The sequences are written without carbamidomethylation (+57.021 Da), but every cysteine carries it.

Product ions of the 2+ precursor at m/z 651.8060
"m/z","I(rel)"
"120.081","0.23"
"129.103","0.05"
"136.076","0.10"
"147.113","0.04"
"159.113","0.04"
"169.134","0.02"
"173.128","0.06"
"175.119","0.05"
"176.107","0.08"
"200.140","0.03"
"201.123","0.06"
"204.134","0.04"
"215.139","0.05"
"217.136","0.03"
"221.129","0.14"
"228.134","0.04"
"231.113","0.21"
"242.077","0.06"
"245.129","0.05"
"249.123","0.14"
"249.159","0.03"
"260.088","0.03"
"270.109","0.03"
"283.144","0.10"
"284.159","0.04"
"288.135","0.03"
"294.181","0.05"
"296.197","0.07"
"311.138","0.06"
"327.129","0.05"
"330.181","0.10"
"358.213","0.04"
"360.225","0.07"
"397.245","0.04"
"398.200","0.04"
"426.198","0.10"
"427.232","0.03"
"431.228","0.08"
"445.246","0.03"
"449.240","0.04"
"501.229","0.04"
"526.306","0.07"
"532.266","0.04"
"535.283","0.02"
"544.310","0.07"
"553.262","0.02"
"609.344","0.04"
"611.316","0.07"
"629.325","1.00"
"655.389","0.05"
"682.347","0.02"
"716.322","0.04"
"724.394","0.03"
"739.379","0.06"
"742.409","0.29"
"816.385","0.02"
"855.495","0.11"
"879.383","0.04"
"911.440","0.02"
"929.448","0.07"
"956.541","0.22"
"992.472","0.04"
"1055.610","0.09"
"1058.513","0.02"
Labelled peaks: y1 +K 147.113; y2 +F 294.181; y5 +GSD 553.262; y6 +Y 716.322; y7 +Y 879.383; y8 +L 992.472; b2 +FY 311.138; y1-H2O 129.103; a2 283.144; immonium F 120.081; immonium Y 136.076
Best match: FYLYYGSDFK (confidence 90%)
Modifications: none
Molecular formula: C66H83N11O17
Monoisotopic mass: 1301.5968 Da
Precursor error: +0.5 ppm
Matched intensity: 15%
Backbone bonds with an ion: 6 of 9
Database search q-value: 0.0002
Precursor neutral mass: 1301.597 Da
Residues whose order the peaks leave open: F1-Y2, G6-D8

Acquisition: For digestion, trypsin was used. Peptide fragmentation: HCD.